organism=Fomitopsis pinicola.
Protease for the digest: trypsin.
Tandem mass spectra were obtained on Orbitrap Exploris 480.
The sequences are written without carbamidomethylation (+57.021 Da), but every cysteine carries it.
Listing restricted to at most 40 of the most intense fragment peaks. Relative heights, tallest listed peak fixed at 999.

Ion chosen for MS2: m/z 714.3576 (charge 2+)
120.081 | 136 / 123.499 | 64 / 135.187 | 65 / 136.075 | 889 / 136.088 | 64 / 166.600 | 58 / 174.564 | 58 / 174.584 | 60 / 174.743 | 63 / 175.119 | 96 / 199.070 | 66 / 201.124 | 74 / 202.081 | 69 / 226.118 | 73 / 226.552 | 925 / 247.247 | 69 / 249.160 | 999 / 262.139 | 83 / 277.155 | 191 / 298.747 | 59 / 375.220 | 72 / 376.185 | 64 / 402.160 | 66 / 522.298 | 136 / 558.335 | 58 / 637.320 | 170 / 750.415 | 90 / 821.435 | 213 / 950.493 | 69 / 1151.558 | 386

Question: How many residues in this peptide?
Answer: 12 residues long.

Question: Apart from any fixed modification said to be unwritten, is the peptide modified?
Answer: No modifications to list.

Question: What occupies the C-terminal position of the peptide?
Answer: Lysine, K.

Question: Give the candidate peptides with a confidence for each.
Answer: YISNEAIDFLDK
Certainty: secure

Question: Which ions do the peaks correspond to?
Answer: y2 +DK at 262.139, y3 +L at 375.220, y4 +F at 522.298, y5 +D at 637.320, y6 +I at 750.415, y7 +A at 821.435, y8 +E at 950.493, y10 +SN at 1151.558, b2 +YI at 277.155, a2 at 249.160, internal IS at 201.124, internal SN at 202.081, internal IDF at 376.185, internal SNEA at 402.160, F immonium at 120.081, Y immonium at 136.075

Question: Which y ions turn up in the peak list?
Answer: y2, y3, y4, y5, y6, y7, y8 and y10.

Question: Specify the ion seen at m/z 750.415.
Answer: m/z 750.415 is assigned as y6, that is, the last 6 residues (IDFLDK), charge 1+.

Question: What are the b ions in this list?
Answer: b2.